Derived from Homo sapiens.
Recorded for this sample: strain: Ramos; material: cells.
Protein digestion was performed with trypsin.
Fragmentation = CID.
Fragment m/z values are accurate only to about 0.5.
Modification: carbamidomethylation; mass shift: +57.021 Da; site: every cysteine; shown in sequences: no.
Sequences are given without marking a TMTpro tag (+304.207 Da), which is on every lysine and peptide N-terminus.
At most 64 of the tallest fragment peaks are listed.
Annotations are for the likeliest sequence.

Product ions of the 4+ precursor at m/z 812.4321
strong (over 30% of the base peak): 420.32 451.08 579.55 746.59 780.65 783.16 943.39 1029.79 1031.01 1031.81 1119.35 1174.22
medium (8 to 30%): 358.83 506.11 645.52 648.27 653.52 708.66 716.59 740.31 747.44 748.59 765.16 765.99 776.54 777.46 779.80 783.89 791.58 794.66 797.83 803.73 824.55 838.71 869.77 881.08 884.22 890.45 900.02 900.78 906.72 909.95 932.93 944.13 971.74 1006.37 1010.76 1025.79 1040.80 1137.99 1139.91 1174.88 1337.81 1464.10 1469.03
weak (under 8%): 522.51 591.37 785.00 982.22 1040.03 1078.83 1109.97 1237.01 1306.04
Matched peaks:
y2 +AK 522.51
y3 +G 579.55
y4 +H 716.59
y5 +S 803.73
y6 +P 900.78
y6++ 451.08
y7 +E 1029.79
y9 +LY 1306.04
y9++ 653.52
y13++ 1006.37
y15++ +PE 1119.35
y15+++ 746.59
y21+++ 943.39
b1 +D 420.32
b4 +PAG 645.52
b5 +M 776.54
b7 +PH 1010.76
b7++ 506.11
b10 +PET 1337.81
b13++ +GKD 971.74
b15++ +LY 1109.97
b16++ +E 1174.22
b19+++ +PSH 890.45
a5 748.59
b5 13C 777.46
Sequence: DPAGMPHPETGKDLYEPSHGAK
Est. probability: 0.99
Elemental formula: C125[13C]21H227N31[15N]6O43S
Calculated monoisotopic mass: 3245.6961 Da
Share of listed intensity explained: 55%
Taxon: Homo sapiens